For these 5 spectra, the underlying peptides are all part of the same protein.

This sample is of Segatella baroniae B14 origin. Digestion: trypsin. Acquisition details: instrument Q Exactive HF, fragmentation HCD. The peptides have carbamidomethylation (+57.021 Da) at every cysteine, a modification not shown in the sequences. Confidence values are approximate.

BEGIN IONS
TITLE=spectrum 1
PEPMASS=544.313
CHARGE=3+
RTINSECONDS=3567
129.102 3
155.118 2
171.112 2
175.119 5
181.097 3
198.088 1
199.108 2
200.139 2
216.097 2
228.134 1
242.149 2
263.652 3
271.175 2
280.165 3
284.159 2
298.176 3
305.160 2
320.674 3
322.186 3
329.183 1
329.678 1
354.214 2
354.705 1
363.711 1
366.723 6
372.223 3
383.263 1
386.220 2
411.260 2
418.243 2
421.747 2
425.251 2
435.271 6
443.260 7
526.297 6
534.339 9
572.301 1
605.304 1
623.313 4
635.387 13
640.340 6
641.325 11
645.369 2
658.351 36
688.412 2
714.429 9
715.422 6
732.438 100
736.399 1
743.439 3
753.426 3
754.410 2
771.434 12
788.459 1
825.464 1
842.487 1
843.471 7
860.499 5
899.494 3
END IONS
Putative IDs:
1. KAATATNLQPTVLFR: firm, 99%
Peak identities:
  171.112 internal PT-CO
  175.119 y1
  181.097 internal PT-H2O
  198.088 internal TN-H2O
  199.108 internal PT
  200.139 b2
  216.097 internal TN
  228.134 internal NL
  242.149 internal LQ
  263.652 b6-H2O^2+
  271.175 b3
  280.165 internal PTV-H2O
  298.176 internal PTV
  305.160 y2-NH3
  320.674 b7-H2O^2+
  322.186 y2
  329.183 internal TNL
  329.678 b7^2+
  354.214 b4-H2O
  366.723 y6^2+
  372.223 b4
  386.220 b8^2+
  411.260 internal PTVL
  418.243 y3-NH3
  421.747 y7-H2O^2+
  425.251 b5-H2O
  435.271 y3
  443.260 b5
  526.297 b6-H2O
  534.339 y4
  635.387 y5
  640.340 b7-H2O
  641.325 b7-NH3
  658.351 b7
  714.429 y6-H2O
  732.438 y6
  743.439 a8
  753.426 b8-H2O
  754.410 b8-NH3
  771.434 b8
  842.487 y7-H2O
  843.471 y7-NH3
  860.499 y7
  899.494 b9

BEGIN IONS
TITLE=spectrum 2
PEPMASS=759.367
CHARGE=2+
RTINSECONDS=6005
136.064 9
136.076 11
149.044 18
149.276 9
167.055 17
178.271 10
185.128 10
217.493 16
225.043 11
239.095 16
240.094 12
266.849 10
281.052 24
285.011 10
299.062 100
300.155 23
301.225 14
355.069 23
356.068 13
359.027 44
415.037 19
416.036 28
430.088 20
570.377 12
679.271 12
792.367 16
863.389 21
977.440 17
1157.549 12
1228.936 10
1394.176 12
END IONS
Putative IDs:
1. IADLQNALDECQK: firm, 99%
Peak identities:
  185.128 b2
  300.155 b3
  679.271 y5
  792.367 y6
  863.389 y7
  977.440 y8

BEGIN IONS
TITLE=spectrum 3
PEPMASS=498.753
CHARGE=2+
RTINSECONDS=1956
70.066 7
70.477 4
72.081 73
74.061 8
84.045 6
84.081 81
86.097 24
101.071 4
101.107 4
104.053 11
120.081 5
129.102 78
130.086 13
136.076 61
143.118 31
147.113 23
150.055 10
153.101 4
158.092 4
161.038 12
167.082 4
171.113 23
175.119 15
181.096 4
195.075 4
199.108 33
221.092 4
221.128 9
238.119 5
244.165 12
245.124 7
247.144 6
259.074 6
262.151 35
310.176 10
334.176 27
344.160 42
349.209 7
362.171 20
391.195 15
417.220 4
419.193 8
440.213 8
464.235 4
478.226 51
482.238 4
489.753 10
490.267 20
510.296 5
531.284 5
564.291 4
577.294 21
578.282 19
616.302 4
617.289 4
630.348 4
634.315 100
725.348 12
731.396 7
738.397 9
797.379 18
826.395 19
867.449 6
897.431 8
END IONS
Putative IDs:
1. VATFNDTTK: firm, 99%
Peak identities:
  72.081 immonium V
  74.061 immonium T
  84.081 immonium K-NH3
  101.107 immonium K
  120.081 immonium F
  129.102 y1-H2O
  130.086 y1-NH3
  143.118 a2
  147.113 y1
  153.101 b2-H2O
  171.113 b2
  244.165 a3
  349.209 y3
  440.213 y8-H2O^2+
  464.235 y4
  489.753 p-H2O^2+
  578.282 y5
  725.348 y6
  826.395 y7
  897.431 y8

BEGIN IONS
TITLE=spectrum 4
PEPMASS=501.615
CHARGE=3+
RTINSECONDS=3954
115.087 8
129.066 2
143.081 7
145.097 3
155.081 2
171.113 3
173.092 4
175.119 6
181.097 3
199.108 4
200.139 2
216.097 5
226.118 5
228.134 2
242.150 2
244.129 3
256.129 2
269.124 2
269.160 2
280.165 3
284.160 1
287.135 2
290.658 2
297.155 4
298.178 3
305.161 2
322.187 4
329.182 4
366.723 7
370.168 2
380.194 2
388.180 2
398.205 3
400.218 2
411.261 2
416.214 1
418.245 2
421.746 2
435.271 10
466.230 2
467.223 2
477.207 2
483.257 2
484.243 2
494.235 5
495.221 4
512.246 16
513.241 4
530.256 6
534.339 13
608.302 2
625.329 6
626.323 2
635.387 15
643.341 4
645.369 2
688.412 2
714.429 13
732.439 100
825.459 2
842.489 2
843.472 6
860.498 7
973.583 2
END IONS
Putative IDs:
1. AATATNLQPTVLFR: firm, 99%
Peak identities:
  115.087 a2
  143.081 b2
  145.097 internal AT-CO
  155.081 internal AT-H2O
  171.113 internal PT-CO
  173.092 internal AT
  175.119 y1
  181.097 internal PT-H2O
  199.108 internal PT
  200.139 internal NL-CO
  216.097 internal TN
  226.118 b3-H2O
  228.134 internal NL
  242.150 internal LQ
  244.129 b3
  269.124 internal ATN-H2O
  280.165 internal PTV-H2O
  287.135 internal ATN
  297.155 b4-H2O
  298.178 internal PTV
  305.161 y2-NH3
  322.187 y2
  329.182 internal TNL
  366.723 y6^2+
  388.180 internal TATN
  398.205 b5-H2O
  400.218 internal ATNL
  411.261 internal PTVL
  416.214 b5
  418.245 y3-NH3
  421.746 y7-H2O^2+
  435.271 y3
  512.246 b6-H2O
  530.256 b6
  534.339 y4
  625.329 b7-H2O
  635.387 y5
  643.341 b7
  714.429 y6-H2O
  732.439 y6
  842.489 y7-H2O
  843.472 y7-NH3
  860.498 y7
  973.583 y8

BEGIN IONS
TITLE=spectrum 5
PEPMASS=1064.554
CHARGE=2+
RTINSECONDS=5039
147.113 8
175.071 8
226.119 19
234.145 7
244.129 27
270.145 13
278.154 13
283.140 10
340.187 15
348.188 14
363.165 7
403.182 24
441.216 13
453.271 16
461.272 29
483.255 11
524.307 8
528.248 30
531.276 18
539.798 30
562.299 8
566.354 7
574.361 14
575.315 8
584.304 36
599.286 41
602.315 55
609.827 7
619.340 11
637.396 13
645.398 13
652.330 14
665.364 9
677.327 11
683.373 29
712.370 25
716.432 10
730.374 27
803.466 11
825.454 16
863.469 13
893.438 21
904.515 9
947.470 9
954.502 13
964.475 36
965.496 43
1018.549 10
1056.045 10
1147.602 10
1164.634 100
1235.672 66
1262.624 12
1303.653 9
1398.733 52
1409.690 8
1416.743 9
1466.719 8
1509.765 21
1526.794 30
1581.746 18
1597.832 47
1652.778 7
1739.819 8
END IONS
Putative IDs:
1. SSIDKAQYAPIELIASYMK: firm, 99%
Peak identities:
  147.113 y1
  175.071 b2
  244.129 internal DK
  270.145 b3-H2O
  278.154 y2
  340.187 internal PIE
  363.165 internal AQY
  403.182 b4
  441.216 y3
  453.271 internal PIEL
  528.248 y4
  531.276 b5
  566.354 internal PIELI
  584.304 b6-H2O
  599.286 y5
  602.315 b6
  609.827 y11-NH3^2+
  637.396 internal PIELIA
  652.330 b12^2+
  712.370 y6
  730.374 b7
  825.454 y7
  863.469 y15^2+
  893.438 b8
  954.502 y8
  964.475 b9
  1056.045 p-NH3^2+
  1147.602 y10-NH3
  1164.634 y10
  1235.672 y11
  1303.653 b12
  1398.733 y12
  1416.743 b13
  1509.765 y13-NH3
  1526.794 y13
  1597.832 y14
Further peaks fit a co-eluting peptide: TPSIGNLPANLASAFSANGFDENTSAAILNSK [z=3] - y2 234.145, y3 348.188, y4 461.272, y6 645.398, b7 683.373, y7 716.432, y8 803.466, y9 904.515, y10 1018.549, y12 1262.624, y13 1409.690, y14 1466.719

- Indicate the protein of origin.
  Putative immunoreactive 43 kDa antigen PG32 (PBR_2501, D8DZE1).

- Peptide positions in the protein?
  IADLQNALDECQK (249-261), KAATATNLQPTVLFR (265-279), AATATNLQPTVLFR (266-279), SSIDKAQYAPIELIASYMK (283-301), VATFNDTTK (369-377).

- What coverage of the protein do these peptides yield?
  15% of the sequence (56 out of 378 residues).